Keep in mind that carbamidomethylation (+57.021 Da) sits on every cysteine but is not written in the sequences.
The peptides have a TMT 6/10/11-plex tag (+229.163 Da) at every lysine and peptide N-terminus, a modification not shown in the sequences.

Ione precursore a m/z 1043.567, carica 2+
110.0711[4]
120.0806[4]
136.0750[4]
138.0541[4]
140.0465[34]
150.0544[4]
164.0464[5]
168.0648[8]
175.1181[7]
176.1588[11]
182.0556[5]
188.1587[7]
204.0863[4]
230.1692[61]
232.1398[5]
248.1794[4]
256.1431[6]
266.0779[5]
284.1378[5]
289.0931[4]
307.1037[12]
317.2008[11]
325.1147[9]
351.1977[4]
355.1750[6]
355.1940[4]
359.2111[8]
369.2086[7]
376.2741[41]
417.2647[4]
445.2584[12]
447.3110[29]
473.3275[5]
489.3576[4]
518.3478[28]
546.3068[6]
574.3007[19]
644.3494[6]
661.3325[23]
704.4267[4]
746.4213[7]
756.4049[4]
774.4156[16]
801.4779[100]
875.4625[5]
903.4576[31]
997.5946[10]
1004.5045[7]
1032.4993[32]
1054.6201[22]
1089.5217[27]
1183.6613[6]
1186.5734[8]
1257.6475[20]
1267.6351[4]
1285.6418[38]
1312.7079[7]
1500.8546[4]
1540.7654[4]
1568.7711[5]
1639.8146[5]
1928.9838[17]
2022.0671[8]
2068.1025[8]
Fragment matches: y1 +K 376.27 | y2 +A 447.31 | y3 +A 518.35 | y4 +W 704.43 | y5 +P 801.48 | y7 +PV 997.59 | y8 +G 1054.62 | y9 +E 1183.66 | y10 +E 1312.71 | b1 +S 317.20 | b2 +Q 445.26 | b3 +E 574.30 | b4 +S 661.33 | b5 +L 774.42 | b6 +E 903.46 | b7 +E 1032.50 | b8 +G 1089.52 | b9 +P 1186.57 | b10 +V 1285.64 | b12 +PW 1568.77 | b13 +A 1639.81 | b5-18 756.40 | b10-18 1267.64 | a2 417.26 | a3 546.31 | a5 746.42 | a6 875.46 | a7 1004.50 | a10 1257.65 | PW-28 internal 256.14 | PW internal 284.14 | PWA internal 355.18 | whole tag 230.17
Proposed sequence: SQESLEEGPVPWAAK
Assignment confidence: very strong
Other contenders: none close
Modifications: only the fixed ones
Calculated monoisotopic mass: 2085.1148 Da
Matched intensity: 74%
Cleavages seen: 14 of 14
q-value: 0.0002
From protein: Oxysterol-binding protein (NEMVEDRAFT_v1g213187, A7SJE8)
Location: 390-404
Species: Nematostella vectensis
Order taken from the database: none

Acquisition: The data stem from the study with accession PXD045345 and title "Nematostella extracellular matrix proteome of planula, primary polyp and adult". Biological source: Nematostella vectensis. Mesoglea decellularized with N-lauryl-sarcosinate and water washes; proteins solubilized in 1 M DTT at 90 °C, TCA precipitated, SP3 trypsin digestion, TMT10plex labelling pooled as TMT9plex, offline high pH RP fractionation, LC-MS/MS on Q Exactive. Sample details: material: decellularized mesoglea (extracellular matrix). Digest: trypsin. The instrument was Q Exactive.